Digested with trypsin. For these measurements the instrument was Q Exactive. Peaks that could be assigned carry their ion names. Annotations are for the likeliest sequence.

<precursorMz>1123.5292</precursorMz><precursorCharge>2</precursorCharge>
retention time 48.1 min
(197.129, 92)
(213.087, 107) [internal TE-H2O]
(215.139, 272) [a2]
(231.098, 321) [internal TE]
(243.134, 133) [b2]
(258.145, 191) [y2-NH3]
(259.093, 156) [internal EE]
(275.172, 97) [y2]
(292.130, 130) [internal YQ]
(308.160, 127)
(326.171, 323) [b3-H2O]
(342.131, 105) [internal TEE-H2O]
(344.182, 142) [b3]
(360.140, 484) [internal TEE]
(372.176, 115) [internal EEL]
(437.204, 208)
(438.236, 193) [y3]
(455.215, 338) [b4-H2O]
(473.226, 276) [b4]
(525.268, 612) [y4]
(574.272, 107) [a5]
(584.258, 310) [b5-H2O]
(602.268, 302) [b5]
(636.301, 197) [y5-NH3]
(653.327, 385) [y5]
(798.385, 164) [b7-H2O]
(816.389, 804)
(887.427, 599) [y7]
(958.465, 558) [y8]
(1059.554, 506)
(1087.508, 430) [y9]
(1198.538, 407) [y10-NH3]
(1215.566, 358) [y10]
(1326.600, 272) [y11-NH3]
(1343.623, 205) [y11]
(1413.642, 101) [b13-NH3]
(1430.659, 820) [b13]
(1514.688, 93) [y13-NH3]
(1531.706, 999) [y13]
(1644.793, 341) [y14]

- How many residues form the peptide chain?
  The peptide is 19 residues long.

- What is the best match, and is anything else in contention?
  EITEELTSQQEAAYQSYQK, confident